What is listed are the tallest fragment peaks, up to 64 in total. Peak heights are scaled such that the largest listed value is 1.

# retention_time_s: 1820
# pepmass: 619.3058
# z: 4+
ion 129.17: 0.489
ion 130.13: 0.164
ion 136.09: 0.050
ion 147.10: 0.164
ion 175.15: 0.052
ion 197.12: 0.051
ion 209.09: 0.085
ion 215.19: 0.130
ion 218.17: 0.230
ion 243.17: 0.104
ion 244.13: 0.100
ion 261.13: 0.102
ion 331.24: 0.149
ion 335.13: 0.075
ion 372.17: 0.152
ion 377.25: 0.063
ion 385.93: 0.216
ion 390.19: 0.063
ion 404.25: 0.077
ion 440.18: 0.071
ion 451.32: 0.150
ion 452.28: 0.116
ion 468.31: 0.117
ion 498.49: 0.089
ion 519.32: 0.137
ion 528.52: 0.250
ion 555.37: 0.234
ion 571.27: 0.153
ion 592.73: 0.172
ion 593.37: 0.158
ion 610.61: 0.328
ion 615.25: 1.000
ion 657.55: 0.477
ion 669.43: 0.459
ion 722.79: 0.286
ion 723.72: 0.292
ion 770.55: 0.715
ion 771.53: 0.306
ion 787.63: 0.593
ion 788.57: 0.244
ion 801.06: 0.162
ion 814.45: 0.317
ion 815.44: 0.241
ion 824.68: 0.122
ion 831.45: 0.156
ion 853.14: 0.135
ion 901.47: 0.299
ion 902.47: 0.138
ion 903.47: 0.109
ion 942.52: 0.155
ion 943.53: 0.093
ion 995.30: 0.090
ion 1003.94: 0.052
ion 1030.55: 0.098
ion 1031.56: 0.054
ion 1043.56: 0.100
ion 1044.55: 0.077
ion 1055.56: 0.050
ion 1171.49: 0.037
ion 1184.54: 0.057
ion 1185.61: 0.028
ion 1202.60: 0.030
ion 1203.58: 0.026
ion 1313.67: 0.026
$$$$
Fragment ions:
- 147.10: y1
- 218.17: y2
- 331.24: y3
- 468.31: y4
- 555.37: y5
- 669.43: y6
- 335.13: y6^2
- 770.55: y7
- 385.93: y7^2
- 901.47: y8
- 1030.55: y9
- 243.17: b2
- 571.27: b5
- 814.45: b7
- 942.52: b8
- 1055.56: b9
- 528.52: b9^2
- 1184.54: b10
- 1313.67: b11
- 657.55: b11^2
- 722.79: b12^2
- 787.63: b13^2
- 853.14: b14^2
- 1003.94: b17^2
- 129.17: y1-18
- 215.19: a2
- 451.32: y4-17 or y8^2
- 592.73: b10^2 or y15^3
- 771.53: y7+i
- 902.47: y8+i
- 943.53: b8+i
- 1031.56: y9+i
- 1185.61: b10+i
Hits:
  ELRTAQDKIEEMEMTNSHLAK, probability 98%
PTMs: none | Formula: C102H172N30O37S2 | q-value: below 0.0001 | Source protein: Leucine-rich repeat flightless-interacting protein 2 (Lrrfip2, Q91WK0) | Order not fixed by the main ion series: E1-L2, R3-A5, Q6-D7

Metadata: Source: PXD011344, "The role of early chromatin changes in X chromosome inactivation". The sample was obtained from Mus musculus. Conditions of this sample: strain: TX1072 female embryonic stem cell line or derived clone; material: embryonic stem cell nuclear extract; extract: anti-FLAG immunoprecipitation, on-bead digest. The proteins underwent trypsin digestion. Instrument: Orbitrap Fusion, HCD. The fragment scans are low resolution (about ±0.5 m/z).